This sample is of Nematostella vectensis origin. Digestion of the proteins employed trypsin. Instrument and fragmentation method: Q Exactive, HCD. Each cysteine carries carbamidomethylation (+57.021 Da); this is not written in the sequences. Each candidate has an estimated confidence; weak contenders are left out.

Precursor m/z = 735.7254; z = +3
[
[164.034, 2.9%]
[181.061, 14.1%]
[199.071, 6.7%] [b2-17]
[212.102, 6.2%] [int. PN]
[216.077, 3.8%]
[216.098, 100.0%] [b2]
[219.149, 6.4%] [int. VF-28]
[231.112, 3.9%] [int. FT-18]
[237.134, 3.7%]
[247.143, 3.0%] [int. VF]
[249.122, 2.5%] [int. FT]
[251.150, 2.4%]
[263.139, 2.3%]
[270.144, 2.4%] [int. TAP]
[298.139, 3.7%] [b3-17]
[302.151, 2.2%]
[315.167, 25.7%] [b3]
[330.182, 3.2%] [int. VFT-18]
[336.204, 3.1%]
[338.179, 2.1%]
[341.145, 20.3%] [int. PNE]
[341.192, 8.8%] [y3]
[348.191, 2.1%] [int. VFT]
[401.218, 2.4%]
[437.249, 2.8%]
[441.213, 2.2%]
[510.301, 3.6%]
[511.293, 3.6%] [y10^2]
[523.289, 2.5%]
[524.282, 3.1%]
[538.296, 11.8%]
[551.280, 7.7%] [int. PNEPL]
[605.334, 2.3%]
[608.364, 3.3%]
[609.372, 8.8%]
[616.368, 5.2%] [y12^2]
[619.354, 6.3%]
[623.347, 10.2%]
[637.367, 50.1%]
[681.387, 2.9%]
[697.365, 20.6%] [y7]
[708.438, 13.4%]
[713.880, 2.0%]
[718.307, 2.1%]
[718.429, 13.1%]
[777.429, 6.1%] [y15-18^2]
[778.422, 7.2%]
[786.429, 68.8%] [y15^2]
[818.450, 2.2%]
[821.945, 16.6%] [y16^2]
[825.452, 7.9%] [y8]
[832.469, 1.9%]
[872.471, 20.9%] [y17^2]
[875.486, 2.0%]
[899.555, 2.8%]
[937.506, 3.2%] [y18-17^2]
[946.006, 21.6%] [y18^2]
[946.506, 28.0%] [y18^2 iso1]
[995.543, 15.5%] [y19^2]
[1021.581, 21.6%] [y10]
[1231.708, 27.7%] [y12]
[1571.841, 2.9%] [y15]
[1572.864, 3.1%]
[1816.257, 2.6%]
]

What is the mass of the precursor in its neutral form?
Take the m/z, subtract 1.00728, multiply what remains by 3, and you get 2204.154 Da.

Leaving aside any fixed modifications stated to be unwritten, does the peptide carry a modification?
None.

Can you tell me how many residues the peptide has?
Residue count: 21.

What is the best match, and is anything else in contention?
SQVFTAPNEPLPVKPSTAHGK (0.99)

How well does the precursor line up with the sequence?
With a calculated m/z of 735.7269, the error comes to -2.1 ppm.

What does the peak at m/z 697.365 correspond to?
Peak at m/z 697.365, assigned y7: the last 7 residues (PSTAHGK), charge 1+.

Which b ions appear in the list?
b2 and b3.